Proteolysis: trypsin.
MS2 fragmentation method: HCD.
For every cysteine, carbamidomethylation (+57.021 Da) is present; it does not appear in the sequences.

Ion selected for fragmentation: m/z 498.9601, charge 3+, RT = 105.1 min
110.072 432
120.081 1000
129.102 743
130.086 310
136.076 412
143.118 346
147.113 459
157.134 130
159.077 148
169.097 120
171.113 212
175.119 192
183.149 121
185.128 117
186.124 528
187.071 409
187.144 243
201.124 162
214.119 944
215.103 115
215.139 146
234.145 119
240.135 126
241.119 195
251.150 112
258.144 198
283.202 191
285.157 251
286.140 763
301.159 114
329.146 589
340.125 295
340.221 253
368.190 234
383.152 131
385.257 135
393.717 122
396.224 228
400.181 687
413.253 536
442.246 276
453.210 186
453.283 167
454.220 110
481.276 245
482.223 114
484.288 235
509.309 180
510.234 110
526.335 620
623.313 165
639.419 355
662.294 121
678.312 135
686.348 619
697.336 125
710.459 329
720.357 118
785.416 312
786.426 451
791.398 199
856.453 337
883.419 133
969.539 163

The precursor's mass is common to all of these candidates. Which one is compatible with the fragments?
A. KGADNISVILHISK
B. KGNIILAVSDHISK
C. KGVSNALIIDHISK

Candidate B.

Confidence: confident
Marked peaks:
  110.072 imm H
  129.102 y1-18
  130.086 y1-17
  147.113 y1
  169.097 b2-17
  186.124 b2
  234.145 y2
  240.135 int AVS-18
  258.144 int AVS
  285.157 int GNI
  340.125 int SDH
  385.257 a4
  396.224 b4-17
  413.253 b4
  453.210 int SDHI
  484.288 y4
  509.309 b5-17
  526.335 b5
  639.419 b6
  686.348 y6
  710.459 b7
  785.416 y7
  856.453 y8
  969.539 y9